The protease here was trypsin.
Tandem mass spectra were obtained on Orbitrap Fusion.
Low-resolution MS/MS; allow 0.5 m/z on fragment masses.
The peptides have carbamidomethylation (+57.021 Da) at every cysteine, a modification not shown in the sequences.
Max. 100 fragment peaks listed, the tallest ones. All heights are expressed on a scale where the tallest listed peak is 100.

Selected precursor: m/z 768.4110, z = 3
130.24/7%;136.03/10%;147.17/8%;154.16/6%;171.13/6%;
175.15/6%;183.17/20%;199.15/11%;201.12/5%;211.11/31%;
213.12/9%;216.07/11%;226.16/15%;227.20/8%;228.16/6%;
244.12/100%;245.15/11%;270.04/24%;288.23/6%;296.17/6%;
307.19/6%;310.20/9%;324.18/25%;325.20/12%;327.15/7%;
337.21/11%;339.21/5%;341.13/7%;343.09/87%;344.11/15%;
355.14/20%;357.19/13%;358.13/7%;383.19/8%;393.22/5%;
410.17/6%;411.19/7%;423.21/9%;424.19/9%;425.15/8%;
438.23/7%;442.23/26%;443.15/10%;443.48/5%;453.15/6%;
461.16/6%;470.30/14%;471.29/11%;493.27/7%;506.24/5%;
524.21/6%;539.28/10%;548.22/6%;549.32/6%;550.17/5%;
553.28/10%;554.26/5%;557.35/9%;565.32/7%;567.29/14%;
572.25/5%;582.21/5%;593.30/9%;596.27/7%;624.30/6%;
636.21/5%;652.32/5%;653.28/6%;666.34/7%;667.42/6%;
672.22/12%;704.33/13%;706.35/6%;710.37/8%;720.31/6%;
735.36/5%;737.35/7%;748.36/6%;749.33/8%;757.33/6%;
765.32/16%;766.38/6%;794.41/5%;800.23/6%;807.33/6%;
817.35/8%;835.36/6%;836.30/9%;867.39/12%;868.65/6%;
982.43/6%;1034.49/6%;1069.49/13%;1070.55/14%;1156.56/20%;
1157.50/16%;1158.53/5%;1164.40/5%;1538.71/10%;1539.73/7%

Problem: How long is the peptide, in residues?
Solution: It contains 21 residues.

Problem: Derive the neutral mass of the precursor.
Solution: 2302.211 Da [(m/z − 1.00728) × 3].

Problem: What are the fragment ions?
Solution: 136.03 [Y immonium]; 147.17 [y1]; 216.07 [a2]; 226.16 [y2-H2O or b2-H2O]; 244.12 [y2]; 339.21 [y3-H2O]; 343.09 [b3]; 357.19 [y3]; 424.19 [b4-H2O]; 442.23 [b4]; 443.15 [b4+i]; 470.30 [y4]; 539.28 [b5 or y5-H2O]; 557.35 [y5]; 565.32 [b11-H2O(2+)]; 624.30 [a6]; 652.32 [b6]; 704.33 [y6]; 748.36 [b7-NH3]; 765.32 [b7]; 766.38 [b7+i]; 817.35 [y15-H2O(2+)]; 867.39 [y7]; 982.43 [y8]; 1034.49 [b10]; 1069.49 [y9]; 1070.55 [b20-H2O(2+) or b20-NH3(2+)]; 1156.56 [y10]; 1157.50 [y10+i]; 1538.71 [y14]; 1539.73 [y14+i]

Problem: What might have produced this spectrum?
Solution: NEVVPILPDGLSSDYFSLLPK
Estimated confidence: 99%